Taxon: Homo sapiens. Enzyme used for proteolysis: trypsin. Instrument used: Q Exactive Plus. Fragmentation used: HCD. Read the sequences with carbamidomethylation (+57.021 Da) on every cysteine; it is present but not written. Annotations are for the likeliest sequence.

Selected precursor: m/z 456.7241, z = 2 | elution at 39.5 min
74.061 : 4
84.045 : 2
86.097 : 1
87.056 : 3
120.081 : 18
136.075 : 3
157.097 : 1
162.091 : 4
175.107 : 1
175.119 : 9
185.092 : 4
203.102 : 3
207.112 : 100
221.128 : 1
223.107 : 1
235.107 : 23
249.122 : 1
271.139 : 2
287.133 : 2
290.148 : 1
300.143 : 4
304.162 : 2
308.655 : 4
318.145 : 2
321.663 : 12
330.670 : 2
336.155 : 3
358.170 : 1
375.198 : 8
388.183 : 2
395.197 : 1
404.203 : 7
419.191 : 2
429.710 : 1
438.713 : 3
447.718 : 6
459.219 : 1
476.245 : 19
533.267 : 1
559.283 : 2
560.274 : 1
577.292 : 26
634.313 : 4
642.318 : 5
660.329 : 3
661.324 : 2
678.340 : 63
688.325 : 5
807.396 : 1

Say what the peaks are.
175.119: y1 +R | 304.162: y2 +E | 577.292: y5 +SVS | 678.340: y6 +T | 235.107: b2 +YA | 336.155: b3 +T | 287.133: y2-17 | 559.283: y5-18 | 660.329: y6-18 | 330.670: y6-18(2+) | 318.145: b3-18 | 207.112: a2 | 447.718: prec-18(2+) | 74.061: immonium T | 84.045: immonium E-18 | 136.075: immonium Y

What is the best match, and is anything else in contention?
YATSVSER
Match confidence: high, 98%

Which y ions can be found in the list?
y1, y2, y5 and y6.

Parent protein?
Rab11 family-interacting protein 1 (RAB11FIP1, Q6WKZ4), residues 52 to 59.

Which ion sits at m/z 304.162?
Peak at m/z 304.162, assigned y2: the last 2 residues (ER), charge 1+.